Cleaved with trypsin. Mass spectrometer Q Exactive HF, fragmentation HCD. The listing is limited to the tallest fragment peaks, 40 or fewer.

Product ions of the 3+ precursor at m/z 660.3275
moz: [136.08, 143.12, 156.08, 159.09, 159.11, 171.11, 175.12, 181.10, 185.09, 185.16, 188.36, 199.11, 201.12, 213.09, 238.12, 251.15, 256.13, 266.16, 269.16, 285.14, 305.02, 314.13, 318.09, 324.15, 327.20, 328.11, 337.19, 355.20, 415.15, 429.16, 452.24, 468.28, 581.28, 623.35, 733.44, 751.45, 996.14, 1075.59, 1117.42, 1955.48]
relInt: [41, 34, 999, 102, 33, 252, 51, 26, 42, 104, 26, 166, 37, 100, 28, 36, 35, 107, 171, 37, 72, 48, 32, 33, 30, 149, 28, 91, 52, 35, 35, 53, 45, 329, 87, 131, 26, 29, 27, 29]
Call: TPDDSFLEWHKPASVLH
Confidence: 0.90
Mods: none; Molecular formula: C91H131N23O27; Calculated monoisotopic mass: 1977.9585 Da; Error: +1.1 ppm; Share of listed intensity explained: 84%; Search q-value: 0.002; Neutral mass: 1977.961 Da; Cleavage: one end was not made by the enzyme
Fragment matches: 156.08 = y1 +H, 269.16 = y2 +L, 623.35 = y6, 751.45 = y7 +K, 199.11 = b2 +TP, 314.13 = b3 +D, 429.16 = b4 +D, 251.15 = y2-H2O, 733.44 = y7-H2O, 181.10 = b2-H2O, 171.11 = a2, 185.09 = int(PD-CO), 213.09 = int(PD), 238.12 = int(PAS-H2O), 256.13 = int(PAS), 266.16 = int(HK), 318.09 = int(DDS), 324.15 = int(WH), 328.11 = int(PDD), 355.20 = int(PASV), 415.15 = int(PDDS), 452.24 = int(WHK), 468.28 = int(PASVL), 581.28 = int(EWHK), 159.09 = W immonium